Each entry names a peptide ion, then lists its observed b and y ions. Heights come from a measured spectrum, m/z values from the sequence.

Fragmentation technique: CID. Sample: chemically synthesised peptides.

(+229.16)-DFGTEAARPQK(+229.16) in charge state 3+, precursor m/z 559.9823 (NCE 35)
peak 301.197 / 0.15 <y3^2+>
peak 345.197 / 0.26 <b1>
peak 376.276 / 0.25 <y1>
peak 379.248 / 0.02 <y4^2+>
peak 414.766 / 0.04 <y5^2+>
peak 450.285 / 0.87 <y6^2+>
peak 492.266 / 0.08 <b2>
peak 504.334 / 0.06 <y2>
peak 514.806 / 0.08 <y7^2+>
peak 539.280 / 0.72 <b8^2+>
peak 549.287 / 0.08 <b3>
peak 593.841 / 0.19 <y9^2+>
peak 601.387 / 0.94 <y3>
peak 650.335 / 0.13 <b4>
peak 651.836 / 0.08 <b10^2+>
peak 667.375 / 1.00 <y10^2+>
peak 779.377 / 0.51 <b5>
peak 850.414 / 0.13 <b6>
peak 899.562 / 0.02 <y6>
peak 921.452 / 0.09 <b7>

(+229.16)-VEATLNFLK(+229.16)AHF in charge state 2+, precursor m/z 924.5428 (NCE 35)
peak 303.145 / 0.03 <y2>
peak 329.239 / 0.08 <b1>
peak 374.182 / 0.03 <y3>
peak 458.281 / 0.19 <b2>
peak 529.318 / 0.11 <b3>
peak 553.321 / 0.01 <y7^2+>
peak 609.863 / 0.01 <y8^2+>
peak 630.366 / 0.16 <b4>
peak 660.387 / 0.03 <y9^2+>
peak 695.906 / 0.03 <y10^2+>
peak 731.440 / 0.17 <y4>
peak 737.955 / 0.85 <b9^2+>
peak 743.450 / 0.15 <b5>
peak 760.427 / 0.10 <y11^2+>
peak 773.474 / 0.79 <b10^2+>
peak 842.003 / 1.00 <b11^2+>
peak 844.524 / 0.26 <y5>
peak 857.493 / 0.19 <b6>
peak 991.593 / 0.10 <y6>
peak 1004.561 / 0.14 <b7>
peak 1105.636 / 0.18 <y7>
peak 1117.646 / 0.13 <b8>
peak 1218.720 / 0.12 <y8>
peak 1319.767 / 0.10 <y9>
peak 1390.804 / 0.13 <y10>
peak 1474.903 / 0.08 <b9>
peak 1519.847 / 0.10 <y11>
peak 1545.940 / 0.07 <b10>

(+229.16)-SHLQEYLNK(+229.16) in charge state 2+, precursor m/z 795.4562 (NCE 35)
peak 317.202 / 0.18 <b1>
peak 376.276 / 0.33 <y1>
peak 412.727 / 0.06 <b5^2+>
peak 454.261 / 0.45 <b2>
peak 490.319 / 0.29 <y2>
peak 494.258 / 0.03 <b6^2+>
peak 567.345 / 0.39 <b3>
peak 568.829 / 0.09 <y7^2+>
peak 603.403 / 0.45 <y3>
peak 607.822 / 0.05 <b8^2+>
peak 637.359 / 0.39 <y8^2+>
peak 695.404 / 0.36 <b4>
peak 766.466 / 1.00 <y4>
peak 824.446 / 0.55 <b5>
peak 895.509 / 0.56 <y5>
peak 987.510 / 0.41 <b6>
peak 1023.567 / 0.73 <y6>
peak 1100.594 / 0.36 <b7>
peak 1136.651 / 0.58 <y7>
peak 1214.637 / 0.30 <b8>
peak 1273.710 / 0.27 <y8>

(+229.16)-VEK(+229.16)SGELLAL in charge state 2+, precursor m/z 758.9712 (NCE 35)
peak 329.239 / 0.02 <b1>
peak 458.281 / 0.03 <b2>
peak 480.300 / 0.02 <b5^2+>
peak 530.334 / 0.02 <y8^2+>
peak 544.821 / 0.27 <b6^2+>
peak 601.363 / 0.43 <b7^2+>
peak 657.905 / 1.00 <b8^2+>
peak 693.424 / 0.89 <b9^2+>
peak 702.403 / 0.09 <y7>
peak 1059.661 / 0.03 <y8>
peak 1088.635 / 0.02 <b6>
peak 1188.704 / 0.02 <y9>
peak 1201.719 / 0.02 <b7>

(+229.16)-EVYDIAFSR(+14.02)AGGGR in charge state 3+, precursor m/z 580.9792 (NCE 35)
peak 175.119 / 0.02 <y1>
peak 232.140 / 0.01 <y2>
peak 346.183 / 0.04 <y4>
peak 359.213 / 0.04 <b1>
peak 411.222 / 0.01 <y8^2+>
peak 417.220 / 0.10 <y5>
peak 446.741 / 0.01 <y9^2+>
peak 458.281 / 0.04 <b2>
peak 503.283 / 1.00 <y10^2+>
peak 560.797 / 0.05 <y11^2+>
peak 621.345 / 0.03 <b3>
peak 642.328 / 0.06 <y12^2+>
peak 662.859 / 0.05 <b9^2+>
peak 674.369 / 0.01 <y7>
peak 691.862 / 0.10 <y13^2+>
peak 698.377 / 0.03 <b10^2+>
peak 736.371 / 0.52 <b4>
peak 755.399 / 0.01 <b12^2+>
peak 783.909 / 0.07 <b13^2+>
peak 849.456 / 0.06 <b5>
peak 920.493 / 0.08 <b6>
peak 1005.559 / 0.01 <y10>
peak 1067.561 / 0.02 <b7>

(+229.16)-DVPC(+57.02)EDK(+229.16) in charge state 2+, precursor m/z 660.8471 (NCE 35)
peak 345.197 / 0.69 <b1>
peak 376.276 / 0.46 <y1>
peak 439.218 / 0.03 <y5^2+>
peak 444.266 / 0.46 <b2>
peak 488.752 / 0.01 <y6^2+>
peak 491.303 / 0.11 <y2>
peak 541.318 / 0.05 <b3>
peak 620.345 / 0.10 <y3>
peak 701.349 / 0.03 <b4>
peak 780.376 / 0.05 <y4>
peak 830.392 / 0.06 <b5>
peak 877.429 / 1.00 <y5>
peak 945.419 / 0.43 <b6>
peak 976.497 / 0.17 <y6>

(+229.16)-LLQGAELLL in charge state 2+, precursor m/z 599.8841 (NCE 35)
peak 245.186 / 0.11 <y2>
peak 487.313 / 0.11 <y4>
peak 841.498 / 0.44 <b6>
peak 954.582 / 1.00 <b7>

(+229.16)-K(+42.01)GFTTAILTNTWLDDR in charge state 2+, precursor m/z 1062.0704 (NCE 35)
peak 400.276 / 0.28 <b1>
peak 405.173 / 0.05 <y3>
peak 457.297 / 0.18 <b2>
peak 510.741 / 0.03 <y8^2+>
peak 518.257 / 0.07 <y4>
peak 552.337 / 0.03 <b8^2+>
peak 567.283 / 0.03 <y9^2+>
peak 602.861 / 0.13 <b9^2+>
peak 604.366 / 0.30 <b3>
peak 623.825 / 0.01 <y10^2+>
peak 659.882 / 0.08 <b10^2+>
peak 704.336 / 0.16 <y5>
peak 705.413 / 0.25 <b4>
peak 709.867 / 0.04 <y12^2+>
peak 710.406 / 0.08 <b11^2+>
peak 760.391 / 0.06 <y13^2+>
peak 803.446 / 0.07 <b12^2+>
peak 805.384 / 0.34 <y6>
peak 806.461 / 0.36 <b5>
peak 833.925 / 0.20 <y14^2+>
peak 859.988 / 0.29 <b13^2+>
peak 862.436 / 0.11 <y15^2+>
peak 877.498 / 0.70 <b6>
peak 917.501 / 0.15 <b14^2+>
peak 919.427 / 0.28 <y7>
peak 975.015 / 0.18 <b15^2+>
peak 990.582 / 1.00 <b7>
peak 1020.474 / 0.76 <y8>
peak 1103.666 / 0.49 <b8>
peak 1133.559 / 0.68 <y9>
peak 1204.714 / 0.28 <b9>
peak 1246.643 / 0.36 <y10>
peak 1317.680 / 0.31 <y11>
peak 1318.757 / 0.27 <b10>
peak 1418.727 / 0.39 <y12>
peak 1419.804 / 0.17 <b11>
peak 1519.775 / 0.42 <y13>
peak 1605.884 / 0.07 <b12>
peak 1666.844 / 0.10 <y14>
peak 1718.968 / 0.10 <b13>
peak 1723.865 / 0.70 <y15>
peak 1833.995 / 0.54 <b14>
peak 1949.022 / 0.50 <b15>

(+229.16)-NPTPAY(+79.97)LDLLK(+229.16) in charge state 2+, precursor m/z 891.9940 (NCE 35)
peak 344.213 / 0.46 <b1>
peak 376.276 / 0.88 <y1>
peak 415.781 / 0.03 <y5^2+>
peak 441.266 / 0.07 <b2>
peak 489.360 / 0.27 <y2>
peak 537.296 / 0.02 <y6^2+>
peak 542.314 / 0.42 <b3>
peak 602.444 / 1.00 <y3>
peak 621.341 / 0.18 <y8^2+>
peak 639.366 / 0.04 <b4>
peak 671.865 / 0.11 <y9^2+>
peak 710.403 / 0.23 <b5>
peak 717.471 / 0.15 <y4>
peak 720.391 / 0.14 <y10^2+>
peak 830.555 / 0.39 <y5>
peak 953.433 / 0.11 <b6>
peak 1066.517 / 0.11 <b7>
peak 1073.584 / 0.08 <y6>
peak 1144.622 / 0.09 <y7>
peak 1181.544 / 0.55 <b8>
peak 1241.674 / 0.54 <y8>
peak 1294.628 / 0.15 <b9>
peak 1342.722 / 0.10 <y9>
peak 1407.712 / 0.33 <b10>
peak 1439.775 / 0.53 <y10>

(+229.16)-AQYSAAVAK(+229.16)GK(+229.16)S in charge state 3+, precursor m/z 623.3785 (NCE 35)
peak 301.207 / 0.41 <b1>
peak 429.266 / 0.59 <b2>
peak 439.297 / 0.35 <y4^2+>
peak 463.308 / 0.18 <y2>
peak 474.816 / 0.71 <y5^2+>
peak 520.329 / 0.76 <y3>
peak 524.350 / 0.29 <y6^2+>
peak 559.869 / 0.41 <y7^2+>
peak 592.329 / 0.82 <b3>
peak 595.387 / 0.65 <y8^2+>
peak 638.903 / 0.53 <y9^2+>
peak 674.903 / 0.88 <b9^2+>
peak 679.361 / 0.24 <b4>
peak 703.414 / 0.12 <b10^2+>
peak 720.435 / 0.94 <y10^2+>
peak 750.398 / 0.35 <b5>
peak 784.464 / 0.88 <y11^2+>
peak 821.435 / 1.00 <b6>
peak 877.587 / 0.24 <y4>
peak 920.504 / 0.35 <b7>
peak 948.624 / 0.35 <y5>
peak 991.541 / 0.18 <b8>
peak 1047.693 / 0.12 <y6>
peak 1118.730 / 0.12 <y7>

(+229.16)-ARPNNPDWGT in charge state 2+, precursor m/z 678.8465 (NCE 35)
peak 391.727 / 0.03 <b5^2+>
peak 440.254 / 0.03 <b6^2+>
peak 457.308 / 0.02 <b2>
peak 497.767 / 1.00 <b7^2+>
peak 575.246 / 0.03 <y5>
peak 590.807 / 0.17 <b8^2+>
peak 619.317 / 0.20 <b9^2+>
peak 668.404 / 0.01 <b4>
peak 782.447 / 0.06 <b5>
peak 900.385 / 0.01 <y8>
peak 994.527 / 0.05 <b7>